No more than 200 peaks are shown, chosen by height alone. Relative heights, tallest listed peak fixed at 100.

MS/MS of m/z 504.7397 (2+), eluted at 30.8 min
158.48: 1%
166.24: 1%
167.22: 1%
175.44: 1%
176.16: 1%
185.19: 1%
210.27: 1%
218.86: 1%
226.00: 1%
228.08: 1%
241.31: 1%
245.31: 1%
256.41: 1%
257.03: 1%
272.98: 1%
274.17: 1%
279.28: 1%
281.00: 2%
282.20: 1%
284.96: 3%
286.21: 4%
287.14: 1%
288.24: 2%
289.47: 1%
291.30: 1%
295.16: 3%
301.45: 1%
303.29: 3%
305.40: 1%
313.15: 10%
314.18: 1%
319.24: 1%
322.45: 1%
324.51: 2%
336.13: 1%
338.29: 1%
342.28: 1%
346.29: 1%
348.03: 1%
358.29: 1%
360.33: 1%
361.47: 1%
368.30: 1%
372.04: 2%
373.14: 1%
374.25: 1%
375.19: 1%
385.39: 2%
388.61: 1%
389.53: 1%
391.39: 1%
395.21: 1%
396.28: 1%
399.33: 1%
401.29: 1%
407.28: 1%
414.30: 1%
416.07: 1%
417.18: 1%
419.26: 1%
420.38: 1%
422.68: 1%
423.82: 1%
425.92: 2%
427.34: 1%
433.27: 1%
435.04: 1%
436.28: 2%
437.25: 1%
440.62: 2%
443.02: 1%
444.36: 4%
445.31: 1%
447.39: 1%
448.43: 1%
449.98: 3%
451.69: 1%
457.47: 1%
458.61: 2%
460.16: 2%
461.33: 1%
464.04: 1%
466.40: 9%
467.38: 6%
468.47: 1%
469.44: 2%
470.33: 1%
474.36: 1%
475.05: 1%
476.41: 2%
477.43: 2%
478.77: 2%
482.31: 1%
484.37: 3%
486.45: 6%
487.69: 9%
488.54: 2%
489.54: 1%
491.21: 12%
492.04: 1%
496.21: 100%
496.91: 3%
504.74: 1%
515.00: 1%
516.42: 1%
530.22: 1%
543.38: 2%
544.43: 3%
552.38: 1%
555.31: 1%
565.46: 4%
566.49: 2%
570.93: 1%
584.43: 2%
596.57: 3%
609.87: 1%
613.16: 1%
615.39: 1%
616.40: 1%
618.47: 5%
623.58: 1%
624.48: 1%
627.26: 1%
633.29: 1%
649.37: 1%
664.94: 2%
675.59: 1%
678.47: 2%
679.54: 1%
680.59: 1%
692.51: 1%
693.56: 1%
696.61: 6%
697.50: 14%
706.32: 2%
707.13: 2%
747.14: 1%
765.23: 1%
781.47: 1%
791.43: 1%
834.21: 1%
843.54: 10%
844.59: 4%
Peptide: (fo)-HFMVYQR, 0.85
Formula: C46H65N13O11S; Matched intensity: 49%; Bonds covered: 5 of 6; Protein's organism: Verticillium longisporum; Observed mass: 1007.465 Da; Residues whose order the peaks leave open: Q6-R7
Interpreted peaks: parent-18^2+ 496.21, b2 313.15, y6 843.54, y3 466.40, y5 696.61, y4 565.46, b3 444.36, y6 isotope 844.59, y2-17 286.21, b2-18 295.16, y2 303.29, b4 543.38, b3 isotope 445.31

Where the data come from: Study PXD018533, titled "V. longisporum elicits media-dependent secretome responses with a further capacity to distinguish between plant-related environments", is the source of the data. Sample: Verticillium longisporum. Sample conditions: strain: Vl43; material: culture supernatant (exoproteome); medium: simulated xylem medium; time: 4 days in test medium after 4 days pre-culture. Protein digestion was performed with trypsin. Instrument: LTQ Orbitrap Velos; fragmentation: CID. Fragments were measured at unit resolution, so match them within 0.5 m/z.